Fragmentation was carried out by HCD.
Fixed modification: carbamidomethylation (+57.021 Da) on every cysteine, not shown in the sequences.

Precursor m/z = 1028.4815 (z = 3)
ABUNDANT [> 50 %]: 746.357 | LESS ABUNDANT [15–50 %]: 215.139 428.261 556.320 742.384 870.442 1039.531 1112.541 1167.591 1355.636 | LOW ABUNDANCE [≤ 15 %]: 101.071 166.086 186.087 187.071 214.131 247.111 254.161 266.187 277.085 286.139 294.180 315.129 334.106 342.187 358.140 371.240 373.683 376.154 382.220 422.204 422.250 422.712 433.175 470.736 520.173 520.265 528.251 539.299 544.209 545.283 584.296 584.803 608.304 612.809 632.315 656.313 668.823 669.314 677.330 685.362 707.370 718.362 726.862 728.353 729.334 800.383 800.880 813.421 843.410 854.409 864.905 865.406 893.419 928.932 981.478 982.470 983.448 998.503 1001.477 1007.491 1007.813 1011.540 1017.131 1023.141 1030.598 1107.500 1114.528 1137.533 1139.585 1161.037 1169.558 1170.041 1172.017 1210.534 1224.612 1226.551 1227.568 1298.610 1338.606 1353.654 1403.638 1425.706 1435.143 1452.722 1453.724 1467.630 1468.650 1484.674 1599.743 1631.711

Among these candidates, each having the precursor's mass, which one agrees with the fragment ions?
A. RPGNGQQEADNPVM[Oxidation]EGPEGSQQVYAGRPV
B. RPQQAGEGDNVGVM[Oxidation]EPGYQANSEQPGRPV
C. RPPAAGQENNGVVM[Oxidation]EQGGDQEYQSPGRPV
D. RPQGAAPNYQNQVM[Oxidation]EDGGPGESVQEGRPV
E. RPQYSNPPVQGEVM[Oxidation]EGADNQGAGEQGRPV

(E)
Ion types: b and y; matched: 5 for A, 6 for B, 6 for C, 7 for D and 41 for E.

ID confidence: high, 99%
What each peak is: 101.071 imm Q | 186.087 int QG | 187.071 int GE | 214.131 int GR | 215.139 y2 | 247.111 int VM[Oxidation] | 254.161 b2 | 277.085 int M[Oxidation]E | 286.139 int GEV | 294.180 int PPV | 315.129 int QGE | 334.106 int M[Oxidation]EG | 342.187 int QGR | 358.140 int EVM[Oxidation]-18 | 371.240 y3 | 373.683 b6^2+ | 376.154 int EVM[Oxidation] | 382.220 b3 | 428.261 y4 | 433.175 int GEVM[Oxidation] | 470.736 b8^2+ | 520.265 b9^2+ | 528.251 b4-17 | 545.283 b4 | 556.320 y5 | 584.296 b10^2+ | 584.803 b10^2+ M+1 | 608.304 int PPVQGE | 612.809 b11^2+ | 632.315 b5 | 668.823 b12-17^2+ | 669.314 y14-18^2+ | 677.330 b12^2+ | 685.362 y6 | 718.362 a6 | 726.862 b13^2+ | 728.353 b6-18 | 729.334 b6-17 | 742.384 y7 | 746.357 b6 | 800.383 b14^2+ | 800.880 b14^2+ M+1 | 813.421 y8 | 843.410 b7 | 864.905 b15^2+ | 865.406 b15^2+ M+1 | 870.442 y9 | 893.419 b16^2+ | 928.932 b17^2+ | 981.478 y10-17 | 998.503 y10 | 1011.540 a9 | 1039.531 b9 | 1107.500 b20^2+ | 1112.541 y11 | 1167.591 b10 | 1210.534 y12-17 | 1224.612 b11 | 1226.551 y24^2+ | 1227.568 y12 | 1298.610 y13 | 1338.606 y14-17 | 1353.654 b12 | 1355.636 y14 | 1435.143 b27^2+ | 1452.722 b13 | 1453.724 b13 M+1 | 1484.674 y15 | 1599.743 b14 | 1631.711 y16